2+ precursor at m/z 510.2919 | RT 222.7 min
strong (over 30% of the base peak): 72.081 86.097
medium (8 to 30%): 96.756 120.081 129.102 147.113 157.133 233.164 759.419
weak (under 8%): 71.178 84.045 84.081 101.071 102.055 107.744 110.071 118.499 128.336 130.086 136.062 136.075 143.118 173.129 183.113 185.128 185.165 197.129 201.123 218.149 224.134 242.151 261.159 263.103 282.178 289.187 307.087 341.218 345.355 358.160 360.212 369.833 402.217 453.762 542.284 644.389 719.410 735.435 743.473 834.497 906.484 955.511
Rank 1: IFDLEIAAK
Confidence: 99%
Other possibilities: none in contention
Chemical formula: C48H78N10O14 | Calculated mass: 1018.5699 Da | Precursor error: -0.6 ppm | Source protein: FERM domain-containing protein (TRIADDRAFT_19795, B3RHY4)
Assigned peaks: 147.113 -> y1, 218.149 -> y2, 289.187 -> y3, 644.389 -> y6, 759.419 -> y7, 906.484 -> y8, 261.159 -> b2, 129.102 -> y1-H2O, 130.086 -> y1-NH3, 201.123 -> y2-NH3, 233.164 -> a2, 157.133 -> IA-CO internal, 185.128 -> IA internal, 263.103 -> FD internal, 358.160 -> DLE internal, 84.045 -> immonium E-H2O, 84.081 -> immonium K-NH3, 86.097 -> immonium L/I, 102.055 -> immonium E, 120.081 -> immonium F

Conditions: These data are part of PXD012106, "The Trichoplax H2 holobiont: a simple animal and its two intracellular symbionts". The sample comes from Trichoplax sp. H2. Conditions of this sample: material: whole animals. Proteolysis: trypsin. Instrument and fragmentation method: Q Exactive, HCD.